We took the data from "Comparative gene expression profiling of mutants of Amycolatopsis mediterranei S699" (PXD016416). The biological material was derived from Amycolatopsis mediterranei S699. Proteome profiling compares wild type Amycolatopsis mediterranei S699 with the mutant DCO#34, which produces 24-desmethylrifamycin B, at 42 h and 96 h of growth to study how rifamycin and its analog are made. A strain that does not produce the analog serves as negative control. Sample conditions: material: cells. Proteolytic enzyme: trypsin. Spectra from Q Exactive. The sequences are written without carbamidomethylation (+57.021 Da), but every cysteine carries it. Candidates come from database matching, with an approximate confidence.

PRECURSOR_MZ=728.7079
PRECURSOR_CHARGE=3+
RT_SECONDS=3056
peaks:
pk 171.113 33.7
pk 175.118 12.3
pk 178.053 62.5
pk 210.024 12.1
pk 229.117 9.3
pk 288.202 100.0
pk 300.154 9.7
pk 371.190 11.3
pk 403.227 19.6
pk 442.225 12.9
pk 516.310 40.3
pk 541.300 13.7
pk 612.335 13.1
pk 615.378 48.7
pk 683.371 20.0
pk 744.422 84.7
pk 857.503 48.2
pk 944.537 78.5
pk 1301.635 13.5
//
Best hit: VALDAAAAAEDGGQSLEVIDLR (99%)
Modifications: none
Precursor mass error: -2.3 ppm
Bonds covered: 12 of 21
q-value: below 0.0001
Neutral mass: 2183.102 Da
Explained peaks: 175.118 y1 | 288.202 y2 | 403.227 y3 | 516.310 y4 | 615.378 y5 | 744.422 y6 | 857.503 y7 | 944.537 y8 | 171.113 b2 | 541.300 b6 | 612.335 b7 | 683.371 b8 | 229.117 internal LD | 300.154 internal ALD | 371.190 internal ALDA